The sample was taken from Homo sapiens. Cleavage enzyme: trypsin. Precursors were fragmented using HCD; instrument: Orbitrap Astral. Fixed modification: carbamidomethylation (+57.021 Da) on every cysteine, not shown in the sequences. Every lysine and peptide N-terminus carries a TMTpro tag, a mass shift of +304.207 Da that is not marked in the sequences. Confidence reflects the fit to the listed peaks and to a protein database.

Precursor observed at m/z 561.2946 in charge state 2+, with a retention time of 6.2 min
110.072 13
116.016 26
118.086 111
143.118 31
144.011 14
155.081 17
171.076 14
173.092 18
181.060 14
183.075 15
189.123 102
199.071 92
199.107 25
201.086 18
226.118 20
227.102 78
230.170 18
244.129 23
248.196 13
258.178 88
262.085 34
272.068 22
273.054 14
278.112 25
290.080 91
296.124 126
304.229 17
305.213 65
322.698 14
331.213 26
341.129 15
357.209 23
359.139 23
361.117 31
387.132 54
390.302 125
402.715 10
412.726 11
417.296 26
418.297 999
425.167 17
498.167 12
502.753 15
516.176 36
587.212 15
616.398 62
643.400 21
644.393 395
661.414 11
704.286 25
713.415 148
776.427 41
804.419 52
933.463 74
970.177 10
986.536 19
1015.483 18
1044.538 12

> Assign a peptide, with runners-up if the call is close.
LPECEAV
Probability correct: 95%

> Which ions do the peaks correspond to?
118.086 y1; 173.092 int EA-CO; 183.075 int EA-H2O; 189.123 y2; 199.107 int PE-CO; 201.086 int EA; 227.102 int PE; 262.085 int EC-CO; 272.068 int EC-H2O; 290.080 int EC; 305.213 tag ion; 361.117 int CEA; 387.132 int PEC; 390.302 a1; 418.297 b1; 516.176 int PECE; 587.212 int PECEA; 616.398 a3; 644.393 b3; 704.286 y6; 776.427 a4; 804.419 b4; 933.463 b5

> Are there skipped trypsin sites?
None.

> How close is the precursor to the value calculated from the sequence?
Theoretical m/z = 561.2952, thus error = -1.1 ppm.

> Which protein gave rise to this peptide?
Haptoglobin (HP, P00738), residues 142 to 148 (shared; other genes: 1).

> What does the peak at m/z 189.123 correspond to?
m/z 189.123 corresponds to y2, i.e. the last 2 residues (AV), charge 1+.